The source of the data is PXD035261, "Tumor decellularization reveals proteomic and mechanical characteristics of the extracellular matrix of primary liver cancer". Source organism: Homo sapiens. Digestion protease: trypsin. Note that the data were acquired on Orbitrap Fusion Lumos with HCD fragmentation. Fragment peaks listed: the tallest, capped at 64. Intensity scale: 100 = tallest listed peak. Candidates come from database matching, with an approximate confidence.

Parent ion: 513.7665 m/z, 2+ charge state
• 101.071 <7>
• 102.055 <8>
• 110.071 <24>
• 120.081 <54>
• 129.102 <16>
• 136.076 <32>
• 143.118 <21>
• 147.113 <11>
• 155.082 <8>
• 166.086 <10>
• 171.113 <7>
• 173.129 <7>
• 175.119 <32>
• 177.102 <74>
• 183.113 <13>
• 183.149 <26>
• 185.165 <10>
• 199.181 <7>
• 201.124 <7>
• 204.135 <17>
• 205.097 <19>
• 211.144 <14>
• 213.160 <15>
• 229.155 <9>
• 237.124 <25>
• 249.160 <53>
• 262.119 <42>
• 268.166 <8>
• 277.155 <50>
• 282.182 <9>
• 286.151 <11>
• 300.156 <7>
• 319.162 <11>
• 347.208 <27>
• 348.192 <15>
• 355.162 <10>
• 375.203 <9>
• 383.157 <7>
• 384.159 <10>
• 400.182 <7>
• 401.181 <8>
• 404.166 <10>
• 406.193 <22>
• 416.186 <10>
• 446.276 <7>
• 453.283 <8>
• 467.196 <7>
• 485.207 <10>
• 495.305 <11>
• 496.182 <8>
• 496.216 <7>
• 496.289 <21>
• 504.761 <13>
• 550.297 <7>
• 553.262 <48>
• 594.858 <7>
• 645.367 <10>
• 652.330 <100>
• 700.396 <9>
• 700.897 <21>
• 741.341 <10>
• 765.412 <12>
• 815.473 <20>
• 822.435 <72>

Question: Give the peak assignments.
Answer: y1 +K (147.113) | y2 +G (204.135) | y3 +N(deam) (319.162) | y4 +S (406.193) | y5 +F (553.262) | y6 +V (652.330) | y7 +I (765.412) | y8 +G (822.435) | b2 +GF (205.097) | b3 +G (262.119) | b4 +I (375.203) | y1-H2O (129.102) | a2 (177.102) | a4 (347.208) | p-H2O++ (504.761) | internal-GI-CO (143.118) | internal-GI (171.113) | internal-IV-CO (185.165) | internal-IV (213.160) | immonium F (120.081)

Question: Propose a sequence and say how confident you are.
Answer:
- GFGIVFSN(deam)GK [confident, 99%]